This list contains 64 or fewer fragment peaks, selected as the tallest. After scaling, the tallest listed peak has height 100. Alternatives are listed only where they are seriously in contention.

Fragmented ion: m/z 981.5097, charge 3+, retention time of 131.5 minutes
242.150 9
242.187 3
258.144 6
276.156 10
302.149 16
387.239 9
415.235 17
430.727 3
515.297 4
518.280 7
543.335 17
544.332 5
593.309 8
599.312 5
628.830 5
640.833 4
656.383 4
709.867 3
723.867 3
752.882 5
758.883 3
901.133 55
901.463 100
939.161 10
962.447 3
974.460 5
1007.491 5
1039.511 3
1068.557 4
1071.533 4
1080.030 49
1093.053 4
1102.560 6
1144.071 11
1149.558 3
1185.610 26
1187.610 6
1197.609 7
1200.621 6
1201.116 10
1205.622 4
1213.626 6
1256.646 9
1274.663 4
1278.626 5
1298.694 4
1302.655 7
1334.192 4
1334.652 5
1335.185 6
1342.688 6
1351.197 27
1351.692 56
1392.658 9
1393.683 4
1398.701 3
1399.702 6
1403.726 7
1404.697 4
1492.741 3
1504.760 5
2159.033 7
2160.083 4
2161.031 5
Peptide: GAIPGFLKPGEEIETFAPLDRADLEEK
Confidence: confident
Modified residues: none
Elemental formula: C133H208N32O43
Matched intensity: 72%
Backbone bonds with an ion: 13 of 26
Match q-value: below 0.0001
Taxon: Aquifex aeolicus
Order not fixed by the main ion series: G1-I3, G5-F6, P9-E14, P18-D20, R21-D23, L24-E25
Peak annotations:
y2: 276.156
y4: 518.280
y7^2: 430.727
y10: 1185.610
y10^2: 593.309
y11: 1256.646
y11^2: 628.830
y12: 1403.726
y13: 1504.760
y13^2: 752.882
y19: 2159.033
y19^2: 1080.030
y20^2: 1144.071
y21^2: 1200.621
y23^2: 1302.655
y24^2: 1351.197
y24^3: 901.133
b3: 242.150
b7: 656.383
b25^2: 1334.192
b26^2: 1398.701
y2-H2O: 258.144
y9-NH3: 1071.533
y24-NH3^2: 1342.688
int. PGF: 302.149
int. IPGF: 415.235
y24^3 iso1: 901.463
y21^2 iso1: 1201.116
y24^2 iso1: 1351.692

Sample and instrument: The biological source of the sample is Aquifex aeolicus. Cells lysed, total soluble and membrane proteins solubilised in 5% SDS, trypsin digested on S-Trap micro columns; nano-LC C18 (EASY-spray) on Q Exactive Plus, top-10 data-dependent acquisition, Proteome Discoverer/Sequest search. Sample details: strain: VF5; material: cells; medium: SME mineral medium with H2/CO2 and thiosulfate; time: late exponential phase; extract: soluble fraction. Enzymatic digestion was performed using trypsin. Fragmentation by HCD.